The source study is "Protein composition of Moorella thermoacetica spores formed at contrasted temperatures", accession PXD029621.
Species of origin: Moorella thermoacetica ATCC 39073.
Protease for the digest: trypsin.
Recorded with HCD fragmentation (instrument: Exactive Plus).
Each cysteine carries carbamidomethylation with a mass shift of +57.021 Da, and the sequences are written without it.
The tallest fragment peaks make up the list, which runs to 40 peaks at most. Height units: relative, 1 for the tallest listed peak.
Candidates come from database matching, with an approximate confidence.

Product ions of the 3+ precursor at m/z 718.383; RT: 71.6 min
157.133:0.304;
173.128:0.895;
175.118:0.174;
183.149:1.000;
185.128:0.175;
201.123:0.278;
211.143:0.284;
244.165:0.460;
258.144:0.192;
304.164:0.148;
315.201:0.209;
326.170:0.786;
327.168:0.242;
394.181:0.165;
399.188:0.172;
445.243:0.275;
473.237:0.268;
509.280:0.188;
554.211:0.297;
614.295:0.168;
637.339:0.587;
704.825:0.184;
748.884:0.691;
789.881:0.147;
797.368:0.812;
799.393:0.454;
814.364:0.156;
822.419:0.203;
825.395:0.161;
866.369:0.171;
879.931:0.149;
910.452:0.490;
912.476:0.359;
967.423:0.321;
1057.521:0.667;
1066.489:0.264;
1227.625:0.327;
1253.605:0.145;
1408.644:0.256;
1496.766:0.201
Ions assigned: 244.165 is y2+ +PK, 315.201 is y3+ +A, 509.280 is y5+ +GH, 637.339 is y7+ +GA, 797.368 is y8+ +C, 399.188 is y8++, 910.452 is y9+ +L, 1057.521 is y10+ +F, 1227.625 is y12+ +GI, 1496.766 is y15+ +PTA, 748.884 is y15++, 822.419 is y16++ +F, 879.931 is y17++ +D, 185.128 is b2+ +LA, 157.133 is a2+, 183.149 is internal PI-CO, 211.143 is internal PI, 326.170 is internal PID, 327.168 is internal PTAG, 473.237 is internal PIDF
Sequence: LAPIDFPTAGIFLCGAGHAPK
Assignment confidence: good, 90%
Modifications: only the fixed ones | Calculated monoisotopic mass: 2152.1139 Da | Backbone bonds with an ion: 12 of 20 | Residues whose order the peaks leave open: L1-A2, P3-I4, P7-A9, G10-I11, G15-A16, G17-H18, P20-K21
Probable co-eluting peptide: TVGFVAGLGGEVVTHDEFYR/3 at m/z 718.36, with 175.118 is y1+, 201.123 is b2+, 258.144 is b3+, 614.295 is y4+, 866.369 is y6+, 967.423 is y7+, 1066.489 is y8+, 1408.644 is y12+